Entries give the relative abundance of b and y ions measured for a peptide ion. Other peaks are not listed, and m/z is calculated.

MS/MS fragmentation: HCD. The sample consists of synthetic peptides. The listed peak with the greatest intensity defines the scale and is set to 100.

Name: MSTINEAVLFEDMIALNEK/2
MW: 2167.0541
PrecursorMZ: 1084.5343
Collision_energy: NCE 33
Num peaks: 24
147.113 9 y1
219.080 7 b2
276.155 10 y2
320.127 20 b3
390.198 56 y3
433.212 6 b4
503.282 51 y4
547.254 7 b5
574.320 100 y5
605.295 1 y10^2
676.297 15 b6
687.404 26 y6
747.334 13 b7
818.444 34 y7
846.403 12 b8
933.471 35 y8
959.487 5 b9
1062.514 42 y9
1209.582 80 y10
1322.666 98 y11
1421.734 43 y12
1492.772 32 y13
1621.814 7 y14
1735.857 11 y15

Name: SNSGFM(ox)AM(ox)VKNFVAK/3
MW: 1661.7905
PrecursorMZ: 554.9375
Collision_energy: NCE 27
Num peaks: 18
147.113 8 y1
202.082 44 b2
218.150 10 y2
289.114 7 b3
317.218 2 y3
464.287 1 y4
476.768 3 y8^2
512.286 11 y9^2
578.330 3 y5
585.804 31 y10^2
659.338 35 y11^2
687.849 49 y12^2
706.425 3 y6
731.365 100 y13^2
788.387 3 y14^2
805.493 2 y7
952.528 1 y8
1023.566 3 y9

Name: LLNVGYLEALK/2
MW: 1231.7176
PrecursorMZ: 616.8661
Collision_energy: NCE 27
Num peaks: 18
147.113 6 y1
227.175 38 b2
260.197 2 y2
331.234 4 y3
341.218 39 b3
440.287 8 b4
460.277 6 y4
503.782 2 y9^2
560.324 4 y10^2
573.361 8 y5
660.372 1 b6
736.424 13 y6
793.445 100 y7
892.514 30 y8
902.498 4 b8
973.535 1 b9
1006.557 96 y9
1119.641 9 y10